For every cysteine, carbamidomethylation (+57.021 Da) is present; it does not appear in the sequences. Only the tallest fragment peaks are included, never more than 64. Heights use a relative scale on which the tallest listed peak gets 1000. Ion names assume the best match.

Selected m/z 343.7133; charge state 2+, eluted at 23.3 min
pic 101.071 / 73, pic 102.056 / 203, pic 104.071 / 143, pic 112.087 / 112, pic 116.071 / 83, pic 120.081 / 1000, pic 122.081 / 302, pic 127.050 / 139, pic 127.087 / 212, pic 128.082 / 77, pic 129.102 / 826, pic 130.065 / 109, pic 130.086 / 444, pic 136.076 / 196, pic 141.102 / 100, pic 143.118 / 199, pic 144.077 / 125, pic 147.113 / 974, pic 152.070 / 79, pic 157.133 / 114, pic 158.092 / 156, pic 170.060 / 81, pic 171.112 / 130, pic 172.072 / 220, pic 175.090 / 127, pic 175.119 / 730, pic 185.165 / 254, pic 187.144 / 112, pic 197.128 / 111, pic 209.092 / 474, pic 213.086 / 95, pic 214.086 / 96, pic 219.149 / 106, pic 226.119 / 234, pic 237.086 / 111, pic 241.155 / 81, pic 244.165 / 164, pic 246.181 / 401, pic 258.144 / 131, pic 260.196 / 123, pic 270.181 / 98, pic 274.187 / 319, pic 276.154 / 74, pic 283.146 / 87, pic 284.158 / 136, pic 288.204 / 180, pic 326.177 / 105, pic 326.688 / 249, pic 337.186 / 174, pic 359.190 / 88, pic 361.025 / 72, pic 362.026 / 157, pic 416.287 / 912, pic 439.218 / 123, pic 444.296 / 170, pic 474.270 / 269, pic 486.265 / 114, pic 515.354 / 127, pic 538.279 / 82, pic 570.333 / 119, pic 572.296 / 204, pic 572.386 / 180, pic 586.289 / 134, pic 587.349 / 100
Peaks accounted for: y1-H2O 129.102, y1-NH3 130.086, a2 144.077, y1 147.113, b2 172.072, y2 246.181, internal VGL 270.181, y4 416.287, y5 515.354
Assignment: NGVGLVK (confidence 0.75); NGVGIVK (confidence 0.20)
Precursor neutral mass: 685.412 Da

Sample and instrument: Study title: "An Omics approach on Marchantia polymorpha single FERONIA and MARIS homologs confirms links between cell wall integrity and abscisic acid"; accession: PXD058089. Material from Marchantia polymorpha was analysed. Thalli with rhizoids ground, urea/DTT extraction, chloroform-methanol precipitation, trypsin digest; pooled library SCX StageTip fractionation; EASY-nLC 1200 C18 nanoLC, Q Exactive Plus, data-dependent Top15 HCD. Proteolysis: trypsin. Instrument: Q Exactive Plus; fragmentation: HCD.